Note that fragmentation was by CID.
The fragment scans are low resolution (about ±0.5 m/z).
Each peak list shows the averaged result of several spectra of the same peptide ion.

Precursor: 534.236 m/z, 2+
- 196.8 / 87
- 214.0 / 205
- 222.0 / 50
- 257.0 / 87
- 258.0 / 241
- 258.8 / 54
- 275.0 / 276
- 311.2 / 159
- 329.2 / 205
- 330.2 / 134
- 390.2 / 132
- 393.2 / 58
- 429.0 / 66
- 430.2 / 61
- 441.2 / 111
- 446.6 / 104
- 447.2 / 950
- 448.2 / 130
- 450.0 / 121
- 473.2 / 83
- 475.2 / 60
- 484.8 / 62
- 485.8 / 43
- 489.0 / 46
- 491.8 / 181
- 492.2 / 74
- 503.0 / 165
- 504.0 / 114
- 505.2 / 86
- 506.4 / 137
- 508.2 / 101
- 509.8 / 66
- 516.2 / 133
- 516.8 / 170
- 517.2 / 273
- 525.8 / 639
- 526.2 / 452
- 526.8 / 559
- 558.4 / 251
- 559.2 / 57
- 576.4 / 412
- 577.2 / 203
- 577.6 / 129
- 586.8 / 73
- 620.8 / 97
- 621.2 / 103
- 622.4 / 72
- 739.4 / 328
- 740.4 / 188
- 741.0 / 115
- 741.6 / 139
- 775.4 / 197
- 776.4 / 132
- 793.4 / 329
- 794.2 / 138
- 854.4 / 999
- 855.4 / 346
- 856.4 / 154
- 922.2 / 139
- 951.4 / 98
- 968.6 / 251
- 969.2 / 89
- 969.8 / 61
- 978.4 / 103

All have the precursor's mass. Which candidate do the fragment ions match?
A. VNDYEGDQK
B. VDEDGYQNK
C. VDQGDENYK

A: VNDYEGDQK.

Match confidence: very strong
Assignments:
| m/z | ion |
|---|---|
| 214.0 | b2 |
| 275.0 | y2 |
| 311.2 | b3-18 |
| 329.2 | b3 |
| 390.2 | y3 |
| 447.2 | y4 |
| 448.2 | y4 13C |
| 475.2 | b4-17 |
| 484.8 | y8^2 |
| 492.2 | b4 |
| 526.2 | parent-17^2 |
| 576.4 | y5 |
| 621.2 | b5 |
| 739.4 | y6 |
| 740.4 | y6 13C |
| 775.4 | b7-18 |
| 793.4 | b7 |
| 854.4 | y7 |
| 855.4 | y7 13C |
| 951.4 | y8-17 |
| 968.6 | y8 |